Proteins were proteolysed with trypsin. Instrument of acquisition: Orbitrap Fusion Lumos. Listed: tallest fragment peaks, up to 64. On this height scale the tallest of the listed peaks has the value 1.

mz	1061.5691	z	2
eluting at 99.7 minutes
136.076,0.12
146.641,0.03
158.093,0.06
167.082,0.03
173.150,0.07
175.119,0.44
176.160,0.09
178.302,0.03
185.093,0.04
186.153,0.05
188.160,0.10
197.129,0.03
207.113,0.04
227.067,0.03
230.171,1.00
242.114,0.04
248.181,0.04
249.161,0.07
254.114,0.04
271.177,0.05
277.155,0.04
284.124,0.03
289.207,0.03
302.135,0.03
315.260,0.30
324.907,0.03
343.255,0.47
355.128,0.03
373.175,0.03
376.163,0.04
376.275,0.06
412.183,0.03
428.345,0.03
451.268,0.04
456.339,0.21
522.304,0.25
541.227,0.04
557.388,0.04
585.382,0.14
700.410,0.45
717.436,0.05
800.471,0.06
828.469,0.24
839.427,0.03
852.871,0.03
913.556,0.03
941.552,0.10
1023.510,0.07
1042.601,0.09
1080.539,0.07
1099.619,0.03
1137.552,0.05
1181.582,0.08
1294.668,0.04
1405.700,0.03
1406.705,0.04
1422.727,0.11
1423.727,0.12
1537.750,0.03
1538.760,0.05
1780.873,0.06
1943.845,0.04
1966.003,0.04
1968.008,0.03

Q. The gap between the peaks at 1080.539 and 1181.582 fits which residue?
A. For a gap of 101.043, the match is threonine (T), with residue mass 101.048.

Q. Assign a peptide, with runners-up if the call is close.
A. (tmt)-LLEDQLTGPSSTEAYIR (prob. 0.99)

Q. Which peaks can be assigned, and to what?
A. 136.076 = Y immonium, 158.093 = y(1)-NH3, 167.082 = int. PS-H2O, 175.119 = y(1), 185.093 = int. PS, 230.171 = intact tag, 242.114 = int. GPS, 249.161 = int. YI-CO, 271.177 = y(2)-NH3, 277.155 = int. YI, 284.124 = int. TEA-H2O, 302.135 = int. TEA, 315.260 = a(1), 343.255 = b(1), 373.175 = int. PSST, 428.345 = a(2), 451.268 = y(3), 456.339 = b(2), 522.304 = y(4), 557.388 = a(3), 585.382 = b(3), 700.410 = b(4), 800.471 = a(5), 828.469 = b(5), 839.427 = y(7), 913.556 = a(6), 941.552 = b(6), 1023.510 = y(9), 1042.601 = b(7), 1080.539 = y(10), 1099.619 = b(8), 1181.582 = y(11), 1294.668 = y(12), 1405.700 = y(13)-NH3, 1406.705 = y(13)-NH3 13C, 1422.727 = y(13), 1423.727 = y(13) 13C, 1537.750 = y(14), 1538.760 = y(14) 13C

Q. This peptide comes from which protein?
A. 1-phosphatidylinositol 4,5-bisphosphate phosphodiesterase delta-1 (Plcd1, Q8R3B1), residues 315 to 331.